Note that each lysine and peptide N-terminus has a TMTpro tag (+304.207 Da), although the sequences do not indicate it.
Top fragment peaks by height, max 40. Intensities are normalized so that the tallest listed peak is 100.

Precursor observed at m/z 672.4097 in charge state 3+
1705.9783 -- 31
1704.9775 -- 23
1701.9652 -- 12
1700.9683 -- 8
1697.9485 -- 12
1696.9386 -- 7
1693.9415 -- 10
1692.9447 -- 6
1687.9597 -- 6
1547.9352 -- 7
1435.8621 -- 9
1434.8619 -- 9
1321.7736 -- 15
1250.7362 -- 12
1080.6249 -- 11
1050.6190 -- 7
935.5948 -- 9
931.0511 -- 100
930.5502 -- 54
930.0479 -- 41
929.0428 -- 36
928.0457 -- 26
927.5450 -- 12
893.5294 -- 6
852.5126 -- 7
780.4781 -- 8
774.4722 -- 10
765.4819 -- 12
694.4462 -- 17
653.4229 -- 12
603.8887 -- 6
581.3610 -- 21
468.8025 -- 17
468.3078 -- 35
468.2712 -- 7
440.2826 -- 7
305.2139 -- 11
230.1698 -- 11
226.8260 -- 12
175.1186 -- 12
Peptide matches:
* YLLASLDQSLKR [0.75]
* YLIASLDQSLKR [0.25]
These differ only by I and L, which have the same mass.
Observed mass: 2014.207 Da
Fragment assignments for the leading candidate: 175.12 is y1; 305.21 is whole tag; 440.28 is a1; 581.36 is b2; 694.45 is b3; 765.48 is b4; 774.47 is y11 2+; 852.51 is b5; 935.59 is y5; 1050.62 is y6; 1080.62 is b7; 1250.74 is y8; 1321.77 is y9; 1434.86 is y10; 1435.86 is y10 isotope; 1547.94 is y11

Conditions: The protease here was trypsin. Instrument for these spectra: Orbitrap Fusion Lumos.